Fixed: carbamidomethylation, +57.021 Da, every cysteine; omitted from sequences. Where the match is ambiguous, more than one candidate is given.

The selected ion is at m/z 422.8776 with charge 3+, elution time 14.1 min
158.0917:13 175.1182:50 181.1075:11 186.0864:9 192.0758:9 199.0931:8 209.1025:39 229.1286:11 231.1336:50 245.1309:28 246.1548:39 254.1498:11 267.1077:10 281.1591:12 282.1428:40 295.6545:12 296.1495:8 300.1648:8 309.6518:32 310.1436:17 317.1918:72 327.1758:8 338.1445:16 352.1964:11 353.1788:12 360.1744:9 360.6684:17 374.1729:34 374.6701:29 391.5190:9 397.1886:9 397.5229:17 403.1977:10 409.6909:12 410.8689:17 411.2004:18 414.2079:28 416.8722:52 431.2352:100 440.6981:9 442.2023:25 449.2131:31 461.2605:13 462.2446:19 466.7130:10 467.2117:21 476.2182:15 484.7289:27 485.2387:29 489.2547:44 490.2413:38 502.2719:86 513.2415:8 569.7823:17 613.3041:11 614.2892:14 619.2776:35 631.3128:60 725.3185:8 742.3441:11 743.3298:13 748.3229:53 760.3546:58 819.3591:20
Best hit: [Acetyl]-QKAHEEANAAR
Match probability: 0.90
Lower-ranked matches: QK[Acetyl]AHEEANAAR [0.10]
Localization is not certain.
Modified residues: acetylation on the N-terminus
Elemental formula: C51H83N19O19
Monoisotopic mass: 1265.6113 Da
Matched intensity: 76%
Bonds covered: 9 of 10
Source protein: U4/U6 small nuclear ribonucleoprotein Prp3 (PRPF3, O43395)
Interpreted peaks for the leading candidate:
158.0917 13 y1-NH3
175.1182 50 y1
181.1075 11 AH-CO internal
186.0864 9 AN internal
192.0758 9 ?
199.0931 8 ?
209.1025 39 AH internal
229.1286 11 y2-NH3
231.1336 50 ?
245.1309 28 b4-H2O(2+)
246.1548 39 y2
254.1498 11 ?
267.1077 10 HE internal
281.1591 12 b2-H2O
282.1428 40 b2-NH3
295.6545 12 ?
296.1495 8 ?
300.1648 8 y3-NH3
309.6518 32 b5-H2O(2+)
310.1436 17 b5-NH3(2+)
317.1918 72 y3
327.1758 8 ?
338.1445 16 AHE internal
352.1964 11 b3-H2O
353.1788 12 b3-NH3
360.1744 9 ?
360.6684 17 ?
374.1729 34 b6-H2O(2+)
374.6701 29 ?
391.5190 9 ?
397.1886 9 ?
397.5229 17 ?
403.1977 10 ?
409.6909 12 b7-H2O(2+)
410.8689 17 ?
411.2004 18 ?
414.2079 28 y4-NH3
416.8722 52 precursor-H2O(3+)
431.2352 100 y4
440.6981 9 y8-NH3(2+)
442.2023 25 ?
449.2131 31 y8(2+)
461.2605 13 ?
462.2446 19 ?
466.7130 10 b8-H2O(2+)
467.2117 21 ?
476.2182 15 y9-NH3(2+)
484.7289 27 y9(2+)
485.2387 29 ?
489.2547 44 b4-H2O
490.2413 38 b4-NH3
502.2719 86 y5
513.2415 8 ?
569.7823 17 ?
613.3041 11 y6-H2O
614.2892 14 y6-NH3
619.2776 35 b5-NH3
631.3128 60 y6
725.3185 8 ?
742.3441 11 y7-H2O
743.3298 13 y7-NH3
748.3229 53 b6-NH3
760.3546 58 y7
819.3591 20 b7-NH3

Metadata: The analysed material came from Homo sapiens. Sample details: run type: fraction series; strain: Jurkat; material: cell lysate; extract: ubiquitinated peptides (COFRADIC enrichment); method: Q Exactive. Proteolysis: trypsin. Fragmentation: HCD.